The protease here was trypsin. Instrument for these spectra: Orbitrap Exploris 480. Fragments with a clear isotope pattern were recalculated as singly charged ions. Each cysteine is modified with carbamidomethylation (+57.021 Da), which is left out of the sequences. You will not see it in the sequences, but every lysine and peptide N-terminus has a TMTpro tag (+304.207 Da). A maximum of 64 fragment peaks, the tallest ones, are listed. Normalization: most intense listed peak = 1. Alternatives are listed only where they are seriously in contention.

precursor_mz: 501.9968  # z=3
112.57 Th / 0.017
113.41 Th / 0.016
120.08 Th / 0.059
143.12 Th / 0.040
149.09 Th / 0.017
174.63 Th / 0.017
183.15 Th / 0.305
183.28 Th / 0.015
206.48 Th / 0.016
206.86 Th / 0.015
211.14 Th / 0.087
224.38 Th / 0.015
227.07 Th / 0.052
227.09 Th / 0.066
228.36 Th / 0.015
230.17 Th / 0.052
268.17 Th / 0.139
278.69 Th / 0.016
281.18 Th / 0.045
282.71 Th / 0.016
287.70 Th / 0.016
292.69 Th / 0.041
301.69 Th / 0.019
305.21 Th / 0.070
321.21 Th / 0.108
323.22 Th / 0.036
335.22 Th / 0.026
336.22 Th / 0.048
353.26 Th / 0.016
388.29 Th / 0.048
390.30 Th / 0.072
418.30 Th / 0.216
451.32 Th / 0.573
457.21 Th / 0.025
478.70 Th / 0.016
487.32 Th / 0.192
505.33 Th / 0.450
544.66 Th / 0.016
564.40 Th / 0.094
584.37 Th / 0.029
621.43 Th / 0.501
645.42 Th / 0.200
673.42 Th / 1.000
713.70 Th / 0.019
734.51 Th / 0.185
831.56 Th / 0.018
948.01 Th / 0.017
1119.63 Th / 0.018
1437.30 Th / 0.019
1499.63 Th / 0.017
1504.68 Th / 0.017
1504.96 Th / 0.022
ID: LSPAPLGIK
Assignment confidence: 99%
Formula: C58[13C]14H124N12[15N]4O17
Mass error: +0.3 ppm
Intensity explained: 80%
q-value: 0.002
Observed mass: 1502.969 Da
Order taken from the database: P3-A4
Peaks accounted for: 451.32 = y1, 564.40 = y2, 282.71 = y2++, 621.43 = y3, 734.51 = y4, 831.56 = y5, 418.30 = b1, 505.33 = b2, 673.42 = b4, 487.32 = b2-H2O, 584.37 = b3-H2O, 390.30 = a1, 645.42 = a4, 183.15 = int. PL-CO, 211.14 = int. PL, 268.17 = int. PLG, 305.21 = cleaved tag